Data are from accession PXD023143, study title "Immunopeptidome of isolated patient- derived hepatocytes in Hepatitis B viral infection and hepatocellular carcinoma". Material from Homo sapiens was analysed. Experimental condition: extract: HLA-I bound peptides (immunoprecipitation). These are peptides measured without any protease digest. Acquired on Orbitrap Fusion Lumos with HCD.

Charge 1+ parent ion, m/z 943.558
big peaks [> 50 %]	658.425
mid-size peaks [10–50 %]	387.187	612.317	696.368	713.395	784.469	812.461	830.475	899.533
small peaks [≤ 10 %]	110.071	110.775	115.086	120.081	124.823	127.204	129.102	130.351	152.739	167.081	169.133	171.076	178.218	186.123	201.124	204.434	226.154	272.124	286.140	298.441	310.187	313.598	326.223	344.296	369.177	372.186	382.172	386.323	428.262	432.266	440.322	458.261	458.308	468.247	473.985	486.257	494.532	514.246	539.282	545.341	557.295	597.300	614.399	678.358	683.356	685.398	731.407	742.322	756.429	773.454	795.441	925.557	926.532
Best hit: VADTVARVL
Estimated confidence: very strong, 99%
Next best: nothing close
Chemical formula: C41H74N12O13
Monoisotopic mass: 942.5498 Da
Intensity explained: 57%
Bond coverage: 7 of 8
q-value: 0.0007
Species: Homo sapiens
Marked peaks:
658.425 → y6
713.395 → b7
387.187 → b4
696.368 → b7-17
784.469 → a8
812.461 → b8
369.177 → b4-18
486.257 → b5
557.295 → b6
926.532 → p-17
539.282 → b6-18
286.140 → b3
468.247 → b5-18
458.261 → a5
773.454 → y7
201.124 → internal TV
795.441 → b8-17
428.262 → internal TVAR
458.308 → y4
756.429 → y7-17
685.398 → a7